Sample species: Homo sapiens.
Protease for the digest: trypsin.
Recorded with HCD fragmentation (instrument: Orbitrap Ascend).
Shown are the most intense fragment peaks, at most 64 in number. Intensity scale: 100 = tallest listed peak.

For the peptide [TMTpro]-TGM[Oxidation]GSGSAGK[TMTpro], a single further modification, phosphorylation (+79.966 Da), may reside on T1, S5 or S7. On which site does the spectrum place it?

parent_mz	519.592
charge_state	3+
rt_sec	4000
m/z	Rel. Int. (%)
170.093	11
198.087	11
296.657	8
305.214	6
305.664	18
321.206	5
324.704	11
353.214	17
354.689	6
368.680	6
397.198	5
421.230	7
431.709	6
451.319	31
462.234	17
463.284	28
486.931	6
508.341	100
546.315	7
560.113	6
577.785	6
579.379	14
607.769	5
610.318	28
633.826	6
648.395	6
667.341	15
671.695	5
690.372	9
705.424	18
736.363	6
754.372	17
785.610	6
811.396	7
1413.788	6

The site that agrees with b5 at 754.372 and b6 at 811.396 is S7 and not S5. A fit to b2 at 463.284, b3 at 610.318 and b5 at 754.372 is obtained with S7 and not with T1. The modification is located at S7, i.e. [TMTpro]-TGM[Oxidation]GSGS[Phospho]AGK[TMTpro].

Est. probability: 0.99
Labelled peaks:
mz,ion
451.319,y1
508.341,y2
579.379,y3
463.284,b2
610.318,b3
667.341,b4
754.372,b5
811.396,b6
648.395,y4-H3PO4
324.704,y4-H3PO4^2+
705.424,y5-H3PO4
353.214,y5-H3PO4^2+
690.372,b5-CH4SO
736.363,b5-H2O
486.931,precursor-H3PO4^3+
305.214,whole tag